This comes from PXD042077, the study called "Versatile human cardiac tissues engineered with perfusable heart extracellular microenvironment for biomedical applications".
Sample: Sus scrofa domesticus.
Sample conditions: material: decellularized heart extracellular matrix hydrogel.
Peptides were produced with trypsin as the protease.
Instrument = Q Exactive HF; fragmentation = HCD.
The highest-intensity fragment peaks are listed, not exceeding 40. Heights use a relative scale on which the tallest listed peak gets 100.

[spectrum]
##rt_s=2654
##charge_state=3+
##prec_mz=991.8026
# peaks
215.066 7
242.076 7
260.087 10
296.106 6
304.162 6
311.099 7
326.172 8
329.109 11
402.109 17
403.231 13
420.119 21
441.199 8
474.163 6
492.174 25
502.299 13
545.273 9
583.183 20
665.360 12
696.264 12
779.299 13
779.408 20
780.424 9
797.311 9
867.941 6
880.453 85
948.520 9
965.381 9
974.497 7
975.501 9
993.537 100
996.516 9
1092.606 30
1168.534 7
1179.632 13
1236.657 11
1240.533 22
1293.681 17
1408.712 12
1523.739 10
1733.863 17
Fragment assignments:
993.54: y8
880.45: y7
1092.61: y9
1240.53: b9
420.12: b3
583.18: b4
779.41: y6
1293.68: y12
1733.86: y16
402.11: b3-18
779.30: b6-18
1179.63: y10
403.23: y3
502.30: y4
665.36: y5
1408.71: y13
696.26: b5
1236.66: y11
1523.74: y14
260.09: b2
965.38: b7-18
545.27: int. TWKE
797.31: b6
326.17: int. PLD
441.20: int. PLDD
242.08: b2-18
304.16: y2
Rank 1: [+57.0215]-DSC[+57.0215]YLTWKEPLDDGGSVITNYVVER (0.75); none of these (0.25)
Neutral mass: 2972.386 Da